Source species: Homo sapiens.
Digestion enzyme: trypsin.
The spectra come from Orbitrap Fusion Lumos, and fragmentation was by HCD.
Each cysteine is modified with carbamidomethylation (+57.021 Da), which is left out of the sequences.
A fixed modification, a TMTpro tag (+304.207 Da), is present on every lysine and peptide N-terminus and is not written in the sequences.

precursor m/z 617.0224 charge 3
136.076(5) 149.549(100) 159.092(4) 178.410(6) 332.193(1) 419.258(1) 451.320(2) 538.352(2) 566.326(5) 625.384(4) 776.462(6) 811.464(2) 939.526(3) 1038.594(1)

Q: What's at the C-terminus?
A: Residue: lysine (K).

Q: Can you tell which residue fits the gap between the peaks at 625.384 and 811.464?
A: Taking the difference yields 186.080, in agreement with tryptophan (W), residue mass 186.079.

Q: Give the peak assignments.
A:
m/z 451.320: y1 +K
m/z 538.352: y2 +S
m/z 625.384: y3 +S
m/z 811.464: y4 +W
m/z 419.258: b1 +N
m/z 566.326: b2 +F
m/z 776.462: b4 +PI
m/z 939.526: b5 +Y
m/z 1038.594: b6 +V
m/z 136.076: immonium Y
m/z 159.092: immonium W

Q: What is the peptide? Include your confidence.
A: NFPIYVWSSK
Probability correct: 0.99
Next best: n/a

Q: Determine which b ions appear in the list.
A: b1, b2, b4, b5 and b6.

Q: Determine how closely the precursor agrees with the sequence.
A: Theoretical m/z = 617.0216, thus error = +1.2 ppm.

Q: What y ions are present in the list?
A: y1, y2, y3 and y4.

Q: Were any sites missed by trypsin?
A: No.